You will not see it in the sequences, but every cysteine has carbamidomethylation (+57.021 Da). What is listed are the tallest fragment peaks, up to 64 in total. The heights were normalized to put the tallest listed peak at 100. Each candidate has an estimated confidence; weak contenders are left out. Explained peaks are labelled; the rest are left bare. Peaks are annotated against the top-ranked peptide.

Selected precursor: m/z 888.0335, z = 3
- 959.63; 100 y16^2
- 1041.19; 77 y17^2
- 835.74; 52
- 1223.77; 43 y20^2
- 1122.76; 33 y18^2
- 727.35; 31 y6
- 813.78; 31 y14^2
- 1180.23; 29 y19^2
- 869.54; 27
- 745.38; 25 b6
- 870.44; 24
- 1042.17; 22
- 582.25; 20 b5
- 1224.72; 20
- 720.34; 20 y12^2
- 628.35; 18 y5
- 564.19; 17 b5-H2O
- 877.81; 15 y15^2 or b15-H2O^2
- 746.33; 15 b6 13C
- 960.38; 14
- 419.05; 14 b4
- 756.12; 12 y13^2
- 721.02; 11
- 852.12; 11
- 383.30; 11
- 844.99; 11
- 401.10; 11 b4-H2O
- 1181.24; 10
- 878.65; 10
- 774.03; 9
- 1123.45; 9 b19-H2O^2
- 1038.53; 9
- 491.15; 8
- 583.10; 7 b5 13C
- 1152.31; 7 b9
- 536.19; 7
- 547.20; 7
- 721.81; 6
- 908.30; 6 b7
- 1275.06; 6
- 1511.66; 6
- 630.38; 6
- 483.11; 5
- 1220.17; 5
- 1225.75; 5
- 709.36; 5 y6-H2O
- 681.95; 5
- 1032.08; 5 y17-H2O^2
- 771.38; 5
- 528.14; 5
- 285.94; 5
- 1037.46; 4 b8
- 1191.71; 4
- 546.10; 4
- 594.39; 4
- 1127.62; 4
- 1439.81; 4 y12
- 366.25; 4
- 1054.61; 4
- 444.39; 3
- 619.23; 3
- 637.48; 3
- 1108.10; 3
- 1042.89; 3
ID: N(deam)TSDYYYEDAGSNQYYVTQHDK, probability 98%
PTMs: deamidation on N1
Theoretical neutral mass: 2661.0779 Da
Error: +0.3 ppm
Backbone bonds with an ion: 11 of 21
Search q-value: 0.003
Neutral mass: 2661.079 Da

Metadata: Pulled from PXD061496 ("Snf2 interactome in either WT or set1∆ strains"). The origin of the sample is Saccharomyces cerevisiae. The enzyme used for digestion was trypsin. The spectra were recorded on Orbitrap Fusion. Fragment masses are of low resolution, good to about 0.5 m/z.